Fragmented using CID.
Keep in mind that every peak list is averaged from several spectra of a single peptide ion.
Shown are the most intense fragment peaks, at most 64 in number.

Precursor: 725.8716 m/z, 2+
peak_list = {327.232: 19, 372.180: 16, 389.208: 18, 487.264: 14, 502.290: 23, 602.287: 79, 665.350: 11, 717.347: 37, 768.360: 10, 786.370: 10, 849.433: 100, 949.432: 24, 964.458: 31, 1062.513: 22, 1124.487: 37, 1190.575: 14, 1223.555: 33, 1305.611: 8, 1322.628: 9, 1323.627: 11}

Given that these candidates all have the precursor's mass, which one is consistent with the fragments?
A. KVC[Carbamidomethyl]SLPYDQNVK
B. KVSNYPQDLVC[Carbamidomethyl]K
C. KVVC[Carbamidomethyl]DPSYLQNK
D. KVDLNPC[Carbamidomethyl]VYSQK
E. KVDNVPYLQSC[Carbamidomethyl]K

Best fit: C

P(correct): 0.99
What each peak is:
- 389.208: y3
- 502.290: y4
- 665.350: y5
- 849.433: y7
- 964.458: y8
- 1124.487: y9
- 1223.555: y10
- 1322.628: y11
- 327.232: b3
- 487.264: b4
- 602.287: b5
- 786.370: b7
- 949.432: b8
- 1062.513: b9
- 1190.575: b10
- 372.180: y3-NH3
- 768.360: b7-H2O
- 717.347: prec-NH3++
- 1323.627: y11 M+1